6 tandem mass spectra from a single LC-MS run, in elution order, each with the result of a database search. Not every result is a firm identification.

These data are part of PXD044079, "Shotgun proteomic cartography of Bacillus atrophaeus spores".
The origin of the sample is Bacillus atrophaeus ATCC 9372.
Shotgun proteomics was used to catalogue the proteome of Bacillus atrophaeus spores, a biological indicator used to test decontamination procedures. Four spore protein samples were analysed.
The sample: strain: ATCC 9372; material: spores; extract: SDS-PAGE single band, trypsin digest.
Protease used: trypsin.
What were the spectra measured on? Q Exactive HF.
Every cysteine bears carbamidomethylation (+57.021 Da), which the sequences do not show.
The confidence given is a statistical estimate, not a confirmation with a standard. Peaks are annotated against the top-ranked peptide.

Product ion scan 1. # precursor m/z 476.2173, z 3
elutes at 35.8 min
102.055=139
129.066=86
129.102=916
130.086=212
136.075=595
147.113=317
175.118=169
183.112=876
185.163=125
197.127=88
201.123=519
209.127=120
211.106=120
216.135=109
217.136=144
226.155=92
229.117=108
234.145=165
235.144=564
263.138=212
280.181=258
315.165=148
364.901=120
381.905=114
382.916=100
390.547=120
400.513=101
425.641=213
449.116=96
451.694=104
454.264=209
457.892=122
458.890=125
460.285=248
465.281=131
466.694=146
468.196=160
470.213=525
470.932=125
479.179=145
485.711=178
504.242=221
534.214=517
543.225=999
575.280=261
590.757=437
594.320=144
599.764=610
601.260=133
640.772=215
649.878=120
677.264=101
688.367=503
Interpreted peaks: 147.113 y1 +K | 460.285 y4 +KQG | 280.181 y5++ +V | 485.711 y8++ +E[+37.9469]ED | 543.225 y9++ +D | 599.764 y10++ +I | 229.117 b2 +EV | 640.772 b11++ | 129.102 y1-H2O | 130.086 y1-NH3 | 315.165 y3-NH3 | 534.214 y9-H2O++ | 590.757 y10-H2O++ | 211.106 b2-H2O | 102.055 a1 | 201.123 a2 | 470.213 parent-H2O+++
Shortlist:
#1 EVIDEEDVKQGK and a calcium ion in place of two protons (+37.947 Da), position not fixed by the fragments (90%)

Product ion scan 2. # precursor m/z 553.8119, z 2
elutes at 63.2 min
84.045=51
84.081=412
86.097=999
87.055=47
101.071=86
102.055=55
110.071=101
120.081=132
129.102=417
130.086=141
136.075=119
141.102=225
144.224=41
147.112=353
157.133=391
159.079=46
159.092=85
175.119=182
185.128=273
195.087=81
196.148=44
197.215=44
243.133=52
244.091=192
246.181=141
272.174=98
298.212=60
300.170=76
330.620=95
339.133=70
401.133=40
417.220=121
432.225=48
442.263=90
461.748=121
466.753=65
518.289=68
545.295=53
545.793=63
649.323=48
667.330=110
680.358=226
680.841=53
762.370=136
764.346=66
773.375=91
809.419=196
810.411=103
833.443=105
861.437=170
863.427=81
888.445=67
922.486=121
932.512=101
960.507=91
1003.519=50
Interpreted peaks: 147.112 y1 +K | 246.181 y2 +V | 809.419 y8 | 922.486 y9 +I | 461.748 y9++ | 518.289 y10++ +L | 185.128 b2 +AL | 298.212 b3 +I | 762.370 b8 | 861.437 b9 +V | 960.507 b10 +V | 129.102 y1-H2O | 130.086 y1-NH3 | 442.263 y4-NH3 | 157.133 a2 | 833.443 a9 | 932.512 a10 | 545.295 parent-NH3++ | 84.081 immonium K-NH3 | 86.097 immonium L/I | 87.055 immonium N | 545.793 parent-NH3++ isotope
Shortlist:
#1 ALIEAGANVVK, carrying a sodium ion in place of a proton (+21.982 Da) at an undetermined site (90%)

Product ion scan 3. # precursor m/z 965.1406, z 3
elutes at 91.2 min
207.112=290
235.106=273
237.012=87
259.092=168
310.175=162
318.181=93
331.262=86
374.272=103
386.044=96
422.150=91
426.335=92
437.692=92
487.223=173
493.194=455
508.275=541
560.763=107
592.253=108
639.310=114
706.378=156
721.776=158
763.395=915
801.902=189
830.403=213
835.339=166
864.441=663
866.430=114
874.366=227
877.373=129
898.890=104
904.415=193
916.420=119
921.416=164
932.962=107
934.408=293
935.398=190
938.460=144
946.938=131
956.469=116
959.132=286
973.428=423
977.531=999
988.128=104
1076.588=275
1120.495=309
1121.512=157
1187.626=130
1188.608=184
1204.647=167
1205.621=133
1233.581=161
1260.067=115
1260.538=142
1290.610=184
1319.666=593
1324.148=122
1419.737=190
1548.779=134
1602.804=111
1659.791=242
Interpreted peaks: 374.272 y3 +KVK | 938.460 y8 | 1188.608 y10 +HL | 1602.804 y14 | 801.902 y14++ | 1659.791 y15 +G | 830.403 y15++ | 874.366 b7 | 437.692 b7++ | 973.428 b8 +V | 487.223 b8++ | 1120.495 b9 +F | 560.763 b9++ | 1233.581 b10 +I | 1290.610 b11 +G | 921.416 b16++ | 1260.067 b22++ | 959.132 parent-NH3+++ | 318.181 int(FIG)
Shortlist:
#1 RCEEEGIVFIGPTSEHLNMFGDKVK with an M+1 precursor (90%)

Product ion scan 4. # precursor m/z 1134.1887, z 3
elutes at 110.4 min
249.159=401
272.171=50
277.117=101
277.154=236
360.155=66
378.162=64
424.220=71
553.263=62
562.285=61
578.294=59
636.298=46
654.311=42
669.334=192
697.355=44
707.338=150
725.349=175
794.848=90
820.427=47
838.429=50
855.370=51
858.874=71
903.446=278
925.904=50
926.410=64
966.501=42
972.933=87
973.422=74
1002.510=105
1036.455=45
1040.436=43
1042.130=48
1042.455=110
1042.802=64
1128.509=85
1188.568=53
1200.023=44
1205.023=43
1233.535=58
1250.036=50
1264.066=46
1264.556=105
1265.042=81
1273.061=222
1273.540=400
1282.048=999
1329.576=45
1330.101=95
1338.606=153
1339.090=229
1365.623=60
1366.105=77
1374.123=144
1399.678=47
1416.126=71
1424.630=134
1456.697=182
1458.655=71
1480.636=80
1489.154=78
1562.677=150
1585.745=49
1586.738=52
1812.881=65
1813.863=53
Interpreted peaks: 669.334 y5 | 903.446 y7 +PH | 1002.510 y8 +V | 1188.568 y10 +GE | 1399.678 y12 +PN | 1456.697 y13 +G | 1585.745 y14 +E | 1812.881 y16 +QV | 1040.436 y18++ +ND[+37.9559] | 1205.023 y21++ +SLE | 1233.535 y22++ +G | 1282.048 y23++ +P | 1338.606 y24++ +L | 1374.123 y25++ +A | 1424.630 y26++ +T | 1489.154 y27++ +E | 1562.677 y28++ +F | 1042.130 y28+++ | 277.154 b2 +YI | 424.220 b3 +F | 553.263 b4 +E | 654.311 b5 +T | 725.349 b6 +A | 838.429 b7 +L | 1273.061 y23-H2O++ | 1273.540 y23-NH3++ | 1329.576 y24-H2O++ | 1330.101 y24-NH3++ | 1365.623 y25-NH3++ | 1416.126 y26-NH3++ | 1480.636 y27-NH3++ | 636.298 b5-H2O | 707.338 b6-H2O | 820.427 b7-H2O | 249.159 a2 | 697.355 a6 | 1128.509 parent-NH3+++ | 277.117 int(FE) | 360.155 int(FET-H2O) | 378.162 int(FET) | 1586.738 y14 isotope
Shortlist:
#1 YIFETALPGSLENDQVEGPNGEVPHPFSYR + a potassium ion in place of a proton (+37.956 Da) (site open) (90%)

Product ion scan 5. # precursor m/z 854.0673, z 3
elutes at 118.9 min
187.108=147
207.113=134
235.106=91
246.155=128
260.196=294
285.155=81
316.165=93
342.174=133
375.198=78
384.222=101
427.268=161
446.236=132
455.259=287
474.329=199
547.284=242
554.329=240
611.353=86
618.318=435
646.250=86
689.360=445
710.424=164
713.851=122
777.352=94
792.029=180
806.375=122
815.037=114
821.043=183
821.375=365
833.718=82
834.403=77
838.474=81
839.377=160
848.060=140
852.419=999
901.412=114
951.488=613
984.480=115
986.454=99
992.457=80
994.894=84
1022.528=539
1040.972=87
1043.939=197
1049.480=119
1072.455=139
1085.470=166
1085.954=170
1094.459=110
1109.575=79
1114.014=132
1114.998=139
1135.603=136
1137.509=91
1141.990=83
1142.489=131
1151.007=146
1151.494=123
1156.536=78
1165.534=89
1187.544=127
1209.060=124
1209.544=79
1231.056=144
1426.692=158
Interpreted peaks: 260.196 y2 +LK | 474.329 y4 +TI | 1049.480 y17++ | 1114.014 y18++ +E | 1187.544 y19++ +F | 792.029 y19+++ | 1231.056 y20++ +S | 821.043 y20+++ | 187.108 b2 +VS | 839.377 b14++ | 1043.939 b17++ +MYD | 1094.459 b18++ +T | 1151.007 b19++ +I | 1040.972 y17-NH3++ | 316.165 b3-H2O | 1085.954 b18-NH3++ | 1141.990 b19-H2O++ | 1142.489 b19-NH3++ | 848.060 parent-H2O+++ | 821.375 y20+++ isotope
Shortlist:
#1 VSFEDEKLVENFTTMYDTILK with a calcium ion in place of two protons (+37.947 Da) (unlocalised) (40%)

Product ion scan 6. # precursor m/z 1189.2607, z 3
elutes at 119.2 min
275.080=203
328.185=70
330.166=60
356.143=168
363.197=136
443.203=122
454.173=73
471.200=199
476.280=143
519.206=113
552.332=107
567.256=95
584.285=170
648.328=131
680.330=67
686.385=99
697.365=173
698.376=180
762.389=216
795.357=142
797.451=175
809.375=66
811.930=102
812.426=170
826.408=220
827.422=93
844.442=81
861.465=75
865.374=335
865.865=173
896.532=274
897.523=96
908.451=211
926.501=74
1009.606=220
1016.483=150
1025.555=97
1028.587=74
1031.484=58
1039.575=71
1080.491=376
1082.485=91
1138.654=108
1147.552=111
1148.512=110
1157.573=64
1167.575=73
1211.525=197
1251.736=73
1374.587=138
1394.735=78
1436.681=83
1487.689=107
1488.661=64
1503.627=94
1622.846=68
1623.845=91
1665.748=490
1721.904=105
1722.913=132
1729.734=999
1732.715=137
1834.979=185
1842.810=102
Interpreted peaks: 363.197 y3 +TSR | 476.280 y4 +I | 648.328 y6 +GD | 795.357 y7 +M[+15.9949] | 908.451 y8 +I | 1080.491 y10 +GD | 1211.525 y11 +M | 1374.587 y12 +Y | 1503.627 y13 +E | 1729.734 y15 +PE | 865.374 y15++ | 1842.810 y16 +I | 275.080 b2 +CN | 471.200 b4 +PV | 584.285 b5 +L | 697.365 b6 +L | 826.408 b7 +E | 1167.575 b10 +PIM | 1394.735 b12 +KV | 762.389 b13++ +E | 1622.846 b14 +V | 811.930 b14++ | 1721.904 b15 +V | 861.465 b15++ | 1834.979 b16 +I | 844.442 y8-CH4SO | 454.173 b4-NH3 | 567.256 b5-NH3 | 680.330 b6-NH3 | 809.375 b7-NH3 | 443.203 a4 | 328.185 int(VEV) | 330.166 int(DIT) | 356.143 int(PEE) | 519.206 int(PEEY) | 552.332 int(PVLLE) | 812.426 b14++ isotope | 1623.845 b14 isotope | 1722.913 b15 isotope
Shortlist:
#1 CNPVLLEPIMKVEVVIPEEYMGDIM[+15.9949]GDITSR with an M+2 precursor (99%)